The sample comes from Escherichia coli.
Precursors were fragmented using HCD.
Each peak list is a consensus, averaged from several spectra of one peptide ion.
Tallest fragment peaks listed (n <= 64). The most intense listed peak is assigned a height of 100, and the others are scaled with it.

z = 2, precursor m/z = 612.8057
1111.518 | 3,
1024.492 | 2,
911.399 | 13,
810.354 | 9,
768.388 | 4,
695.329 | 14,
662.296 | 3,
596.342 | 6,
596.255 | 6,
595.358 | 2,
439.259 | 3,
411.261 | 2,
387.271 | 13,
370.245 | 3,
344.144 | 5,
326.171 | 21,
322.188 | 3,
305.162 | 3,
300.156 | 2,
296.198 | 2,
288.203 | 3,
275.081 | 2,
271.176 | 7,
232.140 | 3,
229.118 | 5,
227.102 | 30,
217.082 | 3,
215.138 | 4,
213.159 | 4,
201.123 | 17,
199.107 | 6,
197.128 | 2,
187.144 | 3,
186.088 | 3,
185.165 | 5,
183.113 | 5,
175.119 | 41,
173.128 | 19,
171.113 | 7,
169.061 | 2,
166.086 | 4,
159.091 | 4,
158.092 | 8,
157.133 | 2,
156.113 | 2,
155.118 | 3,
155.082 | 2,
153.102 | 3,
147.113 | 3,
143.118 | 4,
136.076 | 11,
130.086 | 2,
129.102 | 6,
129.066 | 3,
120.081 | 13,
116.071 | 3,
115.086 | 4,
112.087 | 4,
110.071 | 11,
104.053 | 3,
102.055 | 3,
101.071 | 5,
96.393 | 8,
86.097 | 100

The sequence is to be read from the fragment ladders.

The neutral mass is 1223.597 Da for the 2+ precursor at m/z 612.8057.

y ions, from the C-terminus, starting at water plus a proton (19.018):
y1 175.119: +156.101 = R
y2 322.188: +147.069 = F
y? 596.255: +274.067 = a stretch of undetermined residues
y? 695.329: +99.074 = V
y? 810.354: +115.025 = D
y? 911.399: +101.045 = T
y? 1024.492: +113.093 = L/I
y? 1111.518: +87.026 = S
How far from the last y ion to MH+? 113.09 = L/I

These singly charged ions give only part of the sequence: LSLTDV[gap 274.067]FR. L is written for L/I.

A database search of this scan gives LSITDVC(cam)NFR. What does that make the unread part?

C(cam)N accounts for the 274.067 gap (calc. 274.074).
The whole peptide comes to 1223.597 Da, against 1223.597 measured.

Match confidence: firm, 99%
Labelled peaks: L/I immonium at 86.097 | R-NH3 immonium at 112.087 | F immonium at 120.081 | y1-NH3 at 158.092 | a2 at 173.128 | y1 at 175.119 | b2-H2O at 183.113 | internal IT-CO at 187.144 | internal IT-H2O at 197.128 | b2 at 201.123 | internal IT at 215.138 | internal TD at 217.082 | internal C(cam)N at 275.081 | b3-H2O at 296.198 | y2-NH3 at 305.162 | y2 at 322.188 | y4 at 596.255 | y5 at 695.329 | y6 at 810.354 | y7 at 911.399 | y8 at 1024.492 | y9 at 1111.518